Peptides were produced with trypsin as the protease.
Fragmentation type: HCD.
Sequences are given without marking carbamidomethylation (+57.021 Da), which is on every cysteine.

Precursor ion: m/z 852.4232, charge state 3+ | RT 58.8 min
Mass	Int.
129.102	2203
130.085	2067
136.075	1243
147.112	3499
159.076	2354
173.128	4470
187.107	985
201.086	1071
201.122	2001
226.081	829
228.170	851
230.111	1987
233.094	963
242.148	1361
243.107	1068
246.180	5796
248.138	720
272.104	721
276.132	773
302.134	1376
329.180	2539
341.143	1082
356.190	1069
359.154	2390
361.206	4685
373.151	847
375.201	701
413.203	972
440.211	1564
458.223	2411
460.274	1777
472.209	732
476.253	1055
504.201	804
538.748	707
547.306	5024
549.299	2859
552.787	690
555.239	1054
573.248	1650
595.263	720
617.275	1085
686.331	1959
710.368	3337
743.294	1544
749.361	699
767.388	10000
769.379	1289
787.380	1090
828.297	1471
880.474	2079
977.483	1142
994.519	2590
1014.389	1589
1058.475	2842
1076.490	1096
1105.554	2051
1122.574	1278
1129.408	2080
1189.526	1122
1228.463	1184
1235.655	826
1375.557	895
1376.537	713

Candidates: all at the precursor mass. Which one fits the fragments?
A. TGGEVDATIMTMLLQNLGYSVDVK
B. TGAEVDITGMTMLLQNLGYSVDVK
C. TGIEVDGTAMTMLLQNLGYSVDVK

Pick B, TGAEVDITGMTMLLQNLGYSVDVK. The b and y ions that match come to 13 for A, 19 for B and 13 for C.

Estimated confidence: 0.99
Peak labels:
767.388 → y7
246.180 → y2
547.306 → y5
361.206 → y3
147.112 → y1
710.368 → y6
1058.475 → b11-H2O
994.519 → y9
458.223 → b5
359.154 → b4
159.076 → b2
129.102 → y1-H2O
880.474 → y8
130.085 → y1-NH3
1105.554 → y10-NH3
230.111 → b3
686.331 → b7
460.274 → y4
573.248 → b6
440.211 → b5-H2O
302.134 → SVD internal
242.148 → LQ internal
1122.574 → y10
136.075 → Y immonium
977.483 → y9-NH3
1189.526 → b12-H2O
1076.490 → b11
787.380 → b8
341.143 → b4-H2O
201.086 → AE internal
356.190 → LQN internal
243.107 → QN internal
555.239 → b6-H2O
187.107 → SV internal
233.094 → MT internal
228.170 → y2-H2O
1235.655 → y11
552.787 → y10-H2O++